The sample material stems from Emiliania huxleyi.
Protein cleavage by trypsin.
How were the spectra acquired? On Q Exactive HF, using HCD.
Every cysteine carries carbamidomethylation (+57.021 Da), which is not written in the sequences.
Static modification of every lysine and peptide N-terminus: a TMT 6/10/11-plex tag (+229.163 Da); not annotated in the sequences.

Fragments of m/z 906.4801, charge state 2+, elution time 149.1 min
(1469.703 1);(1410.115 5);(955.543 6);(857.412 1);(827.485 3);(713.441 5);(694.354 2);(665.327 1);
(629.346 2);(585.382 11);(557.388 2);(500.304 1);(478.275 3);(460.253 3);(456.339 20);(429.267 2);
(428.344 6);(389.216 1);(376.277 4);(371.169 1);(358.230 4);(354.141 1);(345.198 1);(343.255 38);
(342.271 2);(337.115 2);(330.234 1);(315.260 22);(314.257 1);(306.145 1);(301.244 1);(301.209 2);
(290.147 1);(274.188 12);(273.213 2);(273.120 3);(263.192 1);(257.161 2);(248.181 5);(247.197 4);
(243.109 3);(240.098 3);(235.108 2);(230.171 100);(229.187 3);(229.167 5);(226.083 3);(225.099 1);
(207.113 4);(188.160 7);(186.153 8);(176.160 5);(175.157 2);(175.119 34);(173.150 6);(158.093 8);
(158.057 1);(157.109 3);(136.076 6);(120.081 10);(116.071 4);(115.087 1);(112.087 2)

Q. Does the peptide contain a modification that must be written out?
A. Modifications to report: none.

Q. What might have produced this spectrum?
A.
#1 LIEQNQYSFAVDR	very strong, 99%

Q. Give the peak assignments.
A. y1 = 175.119 | y2 = 290.147 | y3 = 389.216 | y4 = 460.253 | y6 = 694.354 | y7 = 857.412 | y12 = 1469.703 | b1 = 343.255 | b2 = 456.339 | b3 = 585.382 | b4 = 713.441 | b5 = 827.485 | b6 = 955.543 | y1-H2O = 157.109 | y1-NH3 = 158.093 | y2-NH3 = 273.120 | a1 = 315.260 | a2 = 428.344 | a3 = 557.388 | SF-CO internal = 207.113 | SF internal = 235.108 | QN internal = 243.109 | SFA internal = 306.145 | QNQ internal = 371.169 | immonium R-NH3 = 112.087 | immonium F = 120.081 | immonium Y = 136.076 | cleaved tag = 230.171

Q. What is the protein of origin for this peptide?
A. Large ribosomal subunit protein uL23c (rpl23, Q4G363), residues 24 to 36.

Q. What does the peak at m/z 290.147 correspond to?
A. The ion y2 accounts for m/z 290.147: the last 2 residues (DR), charge 1+.

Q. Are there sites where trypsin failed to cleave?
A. No, none.

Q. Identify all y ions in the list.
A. y1, y2, y3, y4, y6, y7 and y12.